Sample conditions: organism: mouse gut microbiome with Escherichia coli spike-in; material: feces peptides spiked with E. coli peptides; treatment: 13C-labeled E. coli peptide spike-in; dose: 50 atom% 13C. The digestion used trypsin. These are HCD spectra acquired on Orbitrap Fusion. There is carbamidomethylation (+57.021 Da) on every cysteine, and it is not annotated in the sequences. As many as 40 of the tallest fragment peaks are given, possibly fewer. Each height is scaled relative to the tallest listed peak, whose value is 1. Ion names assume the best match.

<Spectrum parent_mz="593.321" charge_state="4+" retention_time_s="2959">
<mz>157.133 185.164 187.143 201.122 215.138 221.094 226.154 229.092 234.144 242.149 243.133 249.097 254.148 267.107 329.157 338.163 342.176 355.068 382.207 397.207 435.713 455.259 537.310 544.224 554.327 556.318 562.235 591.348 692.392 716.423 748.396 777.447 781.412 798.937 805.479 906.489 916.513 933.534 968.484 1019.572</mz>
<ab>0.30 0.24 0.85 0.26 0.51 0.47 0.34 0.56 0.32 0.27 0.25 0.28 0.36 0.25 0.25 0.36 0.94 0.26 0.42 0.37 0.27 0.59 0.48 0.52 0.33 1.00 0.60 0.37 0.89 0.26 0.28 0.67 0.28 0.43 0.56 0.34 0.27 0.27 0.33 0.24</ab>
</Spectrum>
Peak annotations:
- 234.144: y2 +SK
- 397.207: y3 +Y
- 777.447: y7
- 906.489: y8 +E
- 1019.572: y9 +I
- 798.937: y15(2+)
- 267.107: b2 +EH
- 562.235: b5 +GTH
- 338.163: b6(2+) +L
- 249.097: b2-18
- 544.224: b5-18
- 329.157: b6-18(2+)
- 435.713: b8-18(2+)
ID: EHGTHLVNVGGIHIEPIGIYSK [0.90]
Formula: C107H168N30O31
Explained intensity: 29%
Precursor neutral mass: 2369.255 Da
Order taken from the database: E1-H2, G3-H5, N8-H13, P16-I19, S21-K22